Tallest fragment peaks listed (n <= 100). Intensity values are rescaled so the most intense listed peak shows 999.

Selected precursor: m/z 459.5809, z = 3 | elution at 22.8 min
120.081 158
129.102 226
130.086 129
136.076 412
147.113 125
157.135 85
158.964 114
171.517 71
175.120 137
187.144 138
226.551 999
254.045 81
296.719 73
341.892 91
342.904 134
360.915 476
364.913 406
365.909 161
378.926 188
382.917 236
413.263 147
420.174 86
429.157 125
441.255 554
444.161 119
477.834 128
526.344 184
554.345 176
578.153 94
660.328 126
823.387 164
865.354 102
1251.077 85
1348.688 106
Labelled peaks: 129.102 (y1-H2O), 130.086 (y1-NH3), 136.076 (imm Y), 147.113 (y1), 413.263 (a4), 441.255 (b4), 526.344 (a5), 554.345 (b5), 660.328 (y6), 823.387 (y7)
Peptide call: RLNGIYDNNVAK (prob. 0.90)
Calculated mass: 1375.7208 Da
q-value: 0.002
Order taken from the database: R1-G4, D7-A11

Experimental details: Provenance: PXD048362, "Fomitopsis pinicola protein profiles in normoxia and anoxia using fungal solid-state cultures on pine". The sample analysed here came from Fomitopsis pinicola. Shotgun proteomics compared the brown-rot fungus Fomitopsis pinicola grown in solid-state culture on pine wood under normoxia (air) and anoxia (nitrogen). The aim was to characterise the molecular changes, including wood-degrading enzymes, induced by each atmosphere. The proteins were cleaved with trypsin. The peptides were measured on Orbitrap Exploris 480.